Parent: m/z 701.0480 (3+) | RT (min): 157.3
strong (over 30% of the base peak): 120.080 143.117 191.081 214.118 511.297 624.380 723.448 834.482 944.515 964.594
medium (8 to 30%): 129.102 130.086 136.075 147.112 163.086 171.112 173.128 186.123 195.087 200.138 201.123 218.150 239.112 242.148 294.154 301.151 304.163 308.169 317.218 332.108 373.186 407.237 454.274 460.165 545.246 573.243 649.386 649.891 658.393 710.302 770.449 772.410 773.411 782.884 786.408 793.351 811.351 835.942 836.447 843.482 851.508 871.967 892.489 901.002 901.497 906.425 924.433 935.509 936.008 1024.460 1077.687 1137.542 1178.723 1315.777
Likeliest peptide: (carb)-GLSDEQIHTILQVLGHVAK
Confidence: very high
Formula: C92H153N27O29 | Theoretical neutral mass: 2100.1328 Da | Precursor mass error: -5.0 ppm | Matched intensity: 74% | Backbone bonds with an ion: 15 of 18 | Protein's organism: Homo sapiens | Residues whose order the peaks leave open: G1-L2, E5-I7
Annotation:
y_1-H2O+: 129.102
y_1-NH3+: 130.086
internal-LG-CO: 143.117
y_1+: 147.112
internal-LG: 171.112
a_2+: 186.123
internal-GH: 195.087
y_2-H2O+: 200.138
y_2-NH3+: 201.123
b_2+: 214.118
y_2+: 218.150
internal-HT: 239.112
internal-QI: 242.148
internal-GHV: 294.154
b_3+: 301.151
internal-LGH: 308.169
y_3+: 317.218
internal-SDE: 332.108
internal-VLGH: 407.237
y_4+: 454.274
internal-SDEQ: 460.165
y_5+: 511.297
y_6+: 624.380
y_12-H2O++: 649.386
y_12-H2O++ 13C: 649.891
y_12++: 658.393
y_7+: 723.448
y_14-NH3++: 770.449
y_8-NH3+: 834.482
y_15++: 843.482
y_8+: 851.508
y_16-NH3++: 892.489
y_16++: 901.002
y_16++ 13C: 901.497
y_17-H2O++: 935.509
y_17-NH3++: 936.008
y_17++: 944.515
y_9+: 964.594
b_9+: 1024.460
b_10+: 1137.542
y_11+: 1178.723
y_12+: 1315.777

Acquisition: The sample comes from Homo sapiens. Sample conditions: run type: fraction series; strain: HEK293; material: cells; dose: 1 mg peptide; fraction: 03. For digestion, trypsin was used. Method used for fragmentation: HCD.